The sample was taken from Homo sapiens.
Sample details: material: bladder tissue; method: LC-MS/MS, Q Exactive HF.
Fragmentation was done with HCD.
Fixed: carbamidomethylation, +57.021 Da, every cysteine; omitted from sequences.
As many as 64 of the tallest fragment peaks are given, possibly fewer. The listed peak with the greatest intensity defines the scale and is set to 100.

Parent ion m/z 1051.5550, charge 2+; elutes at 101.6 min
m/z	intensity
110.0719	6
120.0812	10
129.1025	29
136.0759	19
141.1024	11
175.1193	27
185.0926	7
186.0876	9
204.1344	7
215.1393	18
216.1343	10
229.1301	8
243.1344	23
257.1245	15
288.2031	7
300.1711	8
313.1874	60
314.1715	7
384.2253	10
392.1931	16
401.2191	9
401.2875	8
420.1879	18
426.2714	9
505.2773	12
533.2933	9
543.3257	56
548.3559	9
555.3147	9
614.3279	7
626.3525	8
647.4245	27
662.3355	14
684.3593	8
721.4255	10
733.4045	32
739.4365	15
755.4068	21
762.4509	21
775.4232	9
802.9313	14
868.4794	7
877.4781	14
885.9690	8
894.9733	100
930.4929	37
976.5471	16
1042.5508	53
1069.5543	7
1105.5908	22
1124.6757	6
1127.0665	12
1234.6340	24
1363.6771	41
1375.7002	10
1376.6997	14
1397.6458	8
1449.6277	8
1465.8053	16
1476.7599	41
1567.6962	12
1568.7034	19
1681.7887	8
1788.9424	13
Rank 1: ELAPSKLEEEVDDVFLIR - 99%
Formula: C94H152N22O32 | Monoisotopic mass: 2101.0943 Da | Precursor mass error: +0.5 ppm | Share of listed intensity explained: 62% | Observed mass: 2101.095 Da
Matched peaks:
110.0719	6	?
120.0812	10	F immonium
129.1025	29	?
136.0759	19	?
141.1024	11	?
175.1193	27	y1
185.0926	7	int. PS
186.0876	9	?
204.1344	7	?
215.1393	18	a2
216.1343	10	int. SK
229.1301	8	?
243.1344	23	b2
257.1245	15	?
288.2031	7	y2
300.1711	8	?
313.1874	60	int. PSK
314.1715	7	b3
384.2253	10	int. APSK
392.1931	16	?
401.2191	9	?
401.2875	8	y3
420.1879	18	?
426.2714	9	int. PSKL
505.2773	12	?
533.2933	9	?
543.3257	56	?
548.3559	9	y4
555.3147	9	int. PSKLE
614.3279	7	?
626.3525	8	b6
647.4245	27	y5
662.3355	14	?
684.3593	8	int. PSKLEE
721.4255	10	b7-H2O
733.4045	32	?
739.4365	15	b7
755.4068	21	?
762.4509	21	y6
775.4232	9	?
802.9313	14	y13^2+
868.4794	7	b8
877.4781	14	y7
885.9690	8	y15-H2O^2+
894.9733	100	y15^2+
930.4929	37	y16^2+
976.5471	16	y8
1042.5508	53	p-H2O^2+
1069.5543	7	?
1105.5908	22	y9
1124.6757	6	?
1127.0665	12	?
1234.6340	24	y10
1363.6771	41	y11
1375.7002	10	?
1376.6997	14	?
1397.6458	8	?
1449.6277	8	?
1465.8053	16	?
1476.7599	41	y12
1567.6962	12	?
1568.7034	19	?
1681.7887	8	?
1788.9424	13	y15
Likely interfering peptide: LWTLSANDMEDDSMDLIDSDELLDPEDLKKPDPASLR [z=4] - 300.1711 = b2; 401.2191 = b3; 543.3257 = y5; 755.4068 = y7; 1124.6757 = y10; 1465.8053 = y13